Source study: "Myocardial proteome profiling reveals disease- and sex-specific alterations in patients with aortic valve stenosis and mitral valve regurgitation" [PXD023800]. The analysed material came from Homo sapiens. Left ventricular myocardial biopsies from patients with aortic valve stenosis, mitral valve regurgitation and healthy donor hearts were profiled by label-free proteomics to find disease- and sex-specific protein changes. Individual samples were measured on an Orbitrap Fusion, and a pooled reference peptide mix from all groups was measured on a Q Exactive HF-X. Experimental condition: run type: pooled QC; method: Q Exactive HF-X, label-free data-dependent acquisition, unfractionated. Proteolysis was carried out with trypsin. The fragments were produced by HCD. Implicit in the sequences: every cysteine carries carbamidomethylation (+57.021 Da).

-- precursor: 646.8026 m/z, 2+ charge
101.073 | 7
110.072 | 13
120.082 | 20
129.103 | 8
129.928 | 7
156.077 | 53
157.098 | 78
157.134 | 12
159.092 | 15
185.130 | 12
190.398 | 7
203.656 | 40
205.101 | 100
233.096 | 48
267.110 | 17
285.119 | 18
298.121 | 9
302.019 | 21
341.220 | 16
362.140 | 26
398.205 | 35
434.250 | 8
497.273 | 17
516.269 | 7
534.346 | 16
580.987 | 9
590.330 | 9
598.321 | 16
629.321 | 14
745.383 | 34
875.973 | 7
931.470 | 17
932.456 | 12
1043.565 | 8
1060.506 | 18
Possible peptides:
  TMEWFTVLEH	0.99
PTMs: none
Chemical formula: C60H85N13O17S
Precursor error: -0.0 ppm
Explained intensity: 60%
Cleavages seen: 8 of 9
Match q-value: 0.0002
Protein's organism: Homo sapiens
Peptide ends: one end was not made by the enzyme
Matched peaks:
imm(H): 110.072
imm(F): 120.082
y1: 156.077
imm(W): 159.092
a2: 205.101
b2: 233.096
y2-H2O: 267.110
y2: 285.119
b3: 362.140
y3: 398.205
y4: 497.273
y5: 598.321
y6: 745.383
y7: 931.470
y8: 1060.506